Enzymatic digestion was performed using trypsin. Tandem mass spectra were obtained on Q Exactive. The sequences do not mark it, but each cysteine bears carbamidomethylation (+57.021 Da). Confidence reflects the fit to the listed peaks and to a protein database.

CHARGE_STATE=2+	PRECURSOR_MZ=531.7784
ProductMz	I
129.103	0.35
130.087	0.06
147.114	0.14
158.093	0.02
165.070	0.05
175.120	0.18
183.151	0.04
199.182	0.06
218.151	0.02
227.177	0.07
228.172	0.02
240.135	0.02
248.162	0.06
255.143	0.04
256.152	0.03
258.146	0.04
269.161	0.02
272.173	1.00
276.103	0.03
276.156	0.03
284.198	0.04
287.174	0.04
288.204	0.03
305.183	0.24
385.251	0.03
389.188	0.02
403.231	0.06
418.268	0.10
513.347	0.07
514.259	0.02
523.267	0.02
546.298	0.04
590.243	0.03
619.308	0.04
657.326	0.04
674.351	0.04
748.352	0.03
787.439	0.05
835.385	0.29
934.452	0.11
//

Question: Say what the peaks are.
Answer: 158.093 y1-NH3, 175.120 y1, 228.172 b2, 403.231 y3, 523.267 precursor-NH3 2+, 619.308 y5, 748.352 y6, 835.385 y7, 934.452 y8

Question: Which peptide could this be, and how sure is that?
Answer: KVSETDIDR - 0.99